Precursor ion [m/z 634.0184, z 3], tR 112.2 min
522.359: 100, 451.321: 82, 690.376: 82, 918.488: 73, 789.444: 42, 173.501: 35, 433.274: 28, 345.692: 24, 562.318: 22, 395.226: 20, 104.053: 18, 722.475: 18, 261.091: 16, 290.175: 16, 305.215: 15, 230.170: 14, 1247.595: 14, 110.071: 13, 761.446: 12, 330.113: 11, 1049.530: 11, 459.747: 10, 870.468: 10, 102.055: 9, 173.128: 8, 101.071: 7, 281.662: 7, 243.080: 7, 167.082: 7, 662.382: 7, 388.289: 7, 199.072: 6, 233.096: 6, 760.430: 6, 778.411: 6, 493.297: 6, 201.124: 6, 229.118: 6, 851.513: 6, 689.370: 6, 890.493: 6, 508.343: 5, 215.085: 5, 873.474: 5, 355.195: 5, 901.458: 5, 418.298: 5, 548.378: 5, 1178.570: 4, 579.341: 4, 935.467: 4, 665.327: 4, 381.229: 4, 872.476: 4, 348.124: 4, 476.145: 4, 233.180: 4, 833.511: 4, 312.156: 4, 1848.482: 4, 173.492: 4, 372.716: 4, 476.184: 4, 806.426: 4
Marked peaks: y1 at 451.321, y2 at 522.359, y4 at 722.475, y5 at 851.513, b1 at 433.274, b2 at 562.318, b3 at 690.376, b4 at 789.444, b5 at 918.488, b6 at 1049.530, b7 at 1178.570, y5-18 at 833.511, b5-17 at 901.458, b8-18 at 1247.595, a3 at 662.382, a4 at 761.446, a5 at 890.493, SL-28 internal at 173.128, SL internal at 201.124, VE internal at 229.118, EM-28 internal at 233.096, EM-18 internal at 243.080, EM internal at 261.091, MES-18 internal at 330.113, MES internal at 348.124, imm. Q at 101.071, imm. E at 102.055, imm. M at 104.053, whole tag at 305.215
Top hit: (tmtpro)-QEQVEMESLAK(tmtpro) - 99%
Modified residues: a TMTpro tag on the N-terminus and a TMTpro tag on K11
Chemical formula: C69[13C]14H140N16[15N]4O27S
Precursor error: +3.4 ppm
Bonds covered: 9 of 10

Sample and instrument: In terms of species, the sample is from Mus musculus. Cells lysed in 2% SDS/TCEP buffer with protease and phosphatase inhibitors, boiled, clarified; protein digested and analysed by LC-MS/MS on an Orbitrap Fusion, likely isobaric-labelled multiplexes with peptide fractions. Proteolytic enzyme: trypsin. Instrument: Orbitrap Fusion; fragmentation: HCD.